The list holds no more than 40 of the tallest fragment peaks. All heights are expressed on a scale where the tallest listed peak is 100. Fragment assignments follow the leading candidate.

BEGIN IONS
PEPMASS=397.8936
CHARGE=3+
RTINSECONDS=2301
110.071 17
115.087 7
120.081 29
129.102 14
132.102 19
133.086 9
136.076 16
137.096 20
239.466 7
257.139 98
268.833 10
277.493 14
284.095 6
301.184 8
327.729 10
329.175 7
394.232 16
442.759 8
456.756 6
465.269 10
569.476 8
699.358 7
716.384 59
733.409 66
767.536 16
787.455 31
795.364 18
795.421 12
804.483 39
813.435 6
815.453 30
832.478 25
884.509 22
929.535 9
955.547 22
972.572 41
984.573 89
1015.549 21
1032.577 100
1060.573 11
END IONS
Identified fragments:
ion	m/z
y1 +I	132.102
b5	733.409
b6 +V	832.478
b7 +P	929.535
b7(2+)	465.269
b8 +M	1060.573
b5-NH3	716.384
b6-NH3	815.453
b7-NH3(2+)	456.756
a6	804.483
a8	1032.577
imm Y	136.076
Top hit: KRYERVPMI
Match probability: 0.98
Runners-up: -
Modified residues: none
Error: -0.4 ppm
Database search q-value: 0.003
Taxon: Homo sapiens
Neutral mass: 1190.659 Da

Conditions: The sample comes from Homo sapiens. Conditions of this sample: material: lung tumor tissue; clinical group: non-small cell lung carcinoma; extract: MHC class I immunoprecipitation (W6/32), eluted peptides. Measurement was carried out with no protease digestion. The mass spectrometer was orbitrap.